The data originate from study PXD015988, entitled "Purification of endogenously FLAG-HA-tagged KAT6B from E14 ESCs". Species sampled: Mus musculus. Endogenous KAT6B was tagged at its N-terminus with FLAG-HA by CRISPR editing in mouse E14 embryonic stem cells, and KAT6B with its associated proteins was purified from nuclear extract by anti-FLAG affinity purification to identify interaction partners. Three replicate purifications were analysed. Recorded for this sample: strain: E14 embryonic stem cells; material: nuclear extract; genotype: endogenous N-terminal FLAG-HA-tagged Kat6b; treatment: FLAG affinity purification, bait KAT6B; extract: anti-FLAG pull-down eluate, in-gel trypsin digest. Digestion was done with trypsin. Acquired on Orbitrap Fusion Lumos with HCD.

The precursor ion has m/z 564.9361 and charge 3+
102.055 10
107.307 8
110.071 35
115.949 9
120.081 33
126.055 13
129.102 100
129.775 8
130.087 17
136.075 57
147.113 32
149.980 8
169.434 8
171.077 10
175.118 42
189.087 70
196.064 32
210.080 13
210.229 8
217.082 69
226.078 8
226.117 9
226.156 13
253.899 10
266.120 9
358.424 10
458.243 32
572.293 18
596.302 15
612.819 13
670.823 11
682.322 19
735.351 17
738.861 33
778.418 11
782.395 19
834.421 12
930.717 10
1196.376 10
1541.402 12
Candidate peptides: {"SELGDGGDKVYPYHR": "99%"}
Formula: C74H109N21O25 | Bond coverage: 7 of 14
Marked peaks: immonium E 102.055, immonium H 110.071, immonium Y 136.075, y1+ 175.118, a2+ 189.087, b2+ 217.082, y4+ 572.293, y10++ 596.302, y12++ 682.322, y5+ 735.351, y13++ 738.861, y6+ 834.421